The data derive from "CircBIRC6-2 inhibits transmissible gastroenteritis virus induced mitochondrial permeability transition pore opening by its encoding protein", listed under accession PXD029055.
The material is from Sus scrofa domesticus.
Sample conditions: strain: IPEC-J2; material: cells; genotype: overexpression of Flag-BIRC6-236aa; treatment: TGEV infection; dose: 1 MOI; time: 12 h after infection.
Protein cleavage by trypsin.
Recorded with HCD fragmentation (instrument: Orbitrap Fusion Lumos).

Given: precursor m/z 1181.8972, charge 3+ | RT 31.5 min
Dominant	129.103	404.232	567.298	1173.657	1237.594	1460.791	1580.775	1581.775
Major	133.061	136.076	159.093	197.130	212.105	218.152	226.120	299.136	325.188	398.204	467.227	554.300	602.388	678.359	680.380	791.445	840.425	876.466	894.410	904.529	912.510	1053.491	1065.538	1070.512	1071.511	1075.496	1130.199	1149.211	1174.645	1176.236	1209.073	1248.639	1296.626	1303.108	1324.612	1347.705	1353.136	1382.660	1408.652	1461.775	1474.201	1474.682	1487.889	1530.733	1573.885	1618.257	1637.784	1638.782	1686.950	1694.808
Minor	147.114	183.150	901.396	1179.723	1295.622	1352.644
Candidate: VPNSSLNQTEPQVSSSH(cam)NPTSTEEQQLYWAK
Confidence: medium
Observed mass: 3542.670 Da
Peak annotations: y1-H2O (129.10), Y immonium (136.08), y1 (147.11), W immonium (159.09), b2 (197.13), y2 (218.15), internal-PNS (299.14), internal-PQV (325.19), b4 (398.20), y3 (404.23), b5-H2O (467.23), y4 (567.30), y5 (680.38), b8 (840.43), b10-NH3 (1053.49), y8 (1065.54), b10 (1070.51), b10 isotope (1071.51), y18++ (1075.50), precursor-NH3+++ (1176.24), y21++ (1237.59), b12 (1295.62), b12 isotope (1296.63), y23++ (1352.64), y23++ isotope (1353.14), y11 (1382.66), y13 (1580.78), y13 isotope (1581.78), b16-H2O (1637.78), b16-NH3 (1638.78), y14 (1694.81)